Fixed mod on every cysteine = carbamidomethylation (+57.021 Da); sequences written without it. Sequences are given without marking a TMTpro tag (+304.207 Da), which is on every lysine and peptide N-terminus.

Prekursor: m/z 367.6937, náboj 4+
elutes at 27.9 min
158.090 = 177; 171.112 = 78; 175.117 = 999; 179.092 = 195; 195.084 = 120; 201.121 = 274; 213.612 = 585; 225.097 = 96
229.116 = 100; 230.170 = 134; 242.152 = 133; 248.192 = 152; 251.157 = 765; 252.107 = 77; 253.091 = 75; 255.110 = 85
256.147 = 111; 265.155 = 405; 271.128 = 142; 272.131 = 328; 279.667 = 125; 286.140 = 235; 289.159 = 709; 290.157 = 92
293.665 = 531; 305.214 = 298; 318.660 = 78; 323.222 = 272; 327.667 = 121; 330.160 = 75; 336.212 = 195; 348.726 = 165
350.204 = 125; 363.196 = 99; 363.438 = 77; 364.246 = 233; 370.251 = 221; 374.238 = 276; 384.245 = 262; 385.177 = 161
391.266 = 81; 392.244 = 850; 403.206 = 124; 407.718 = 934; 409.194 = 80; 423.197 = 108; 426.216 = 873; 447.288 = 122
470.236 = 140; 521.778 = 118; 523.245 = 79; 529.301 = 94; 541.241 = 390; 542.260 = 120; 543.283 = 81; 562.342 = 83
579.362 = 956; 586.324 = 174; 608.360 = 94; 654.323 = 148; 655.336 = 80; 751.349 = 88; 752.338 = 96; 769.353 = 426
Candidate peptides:
  SHGIDLDHNR (confident, 99%)
Formula: C55[13C]7H99N19[15N]2O20; Calculated monoisotopic mass: 1466.7551 Da; Explained intensity: 67%; Bonds covered: 9 of 9; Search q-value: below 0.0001; Measured neutral mass: 1466.746 Da
Ion assignments: 175.12 is y1; 407.72 is b5++; 426.22 is y3; 392.24 is b1; 289.16 is y2; 213.61 is y3++; 293.67 is b3++; 769.35 is y6; 265.16 is b2++; 541.24 is y4; 272.13 is y2-NH3; 305.21 is intact tag; 201.12 is internal-ID-CO; 364.25 is a1; 158.09 is y1-NH3; 586.32 is b3; 385.18 is y6++; 654.32 is y5; 271.13 is y4++; 470.24 is y8++; 350.20 is b4++; 327.67 is y5++; 195.08 is internal-HG; 521.78 is b7++; 256.15 is b2-H2O++; 423.20 is internal-HGID; 229.12 is internal-ID; 363.20 is precursor-H2O++++; 752.34 is y6-NH3; 225.10 is internal-DH-CO; 529.30 is b2; 751.35 is y6-H2O; 409.19 is y3-NH3; 171.11 is internal-GI; 318.66 is y5-H2O++; 252.11 is internal-HN; 363.44 is precursor-NH3++++; 253.09 is internal-DH

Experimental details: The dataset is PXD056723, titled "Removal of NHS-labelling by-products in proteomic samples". Organisms in this study: Homo sapiens and Bos taurus. The study develops a post-labelling treatment to reverse over-labelling of serine, threonine and tyrosine residues by NHS-ester isobaric (TMT) reagents, aiming to improve identification and quantitation. A BSA/casein digest was treated with methanol, ammonium hydroxide, hydroxylamine or methylamine, and TMTpro-labelled Expi293 human cell peptides were quenched with Tris, hydroxylamine or methylamine, then pooled and phospho-enriched to test compatibility with phosphopeptides. Tryptic digests labelled with TMTpro, quenched/treated with Tris, hydroxylamine or methylamine (or methanol, ammonium hydroxide for protein mix, 3 h); channels pooled and phosphopeptides enriched with magnetic Zr IMAC beads; LC-MS/MS on Orbitrap Ascend. The sample: strain: Expi293; material: cell line tryptic peptides; treatment: Tris quench. The protease here was trypsin. Fragmentation by HCD; spectra measured on Orbitrap Ascend.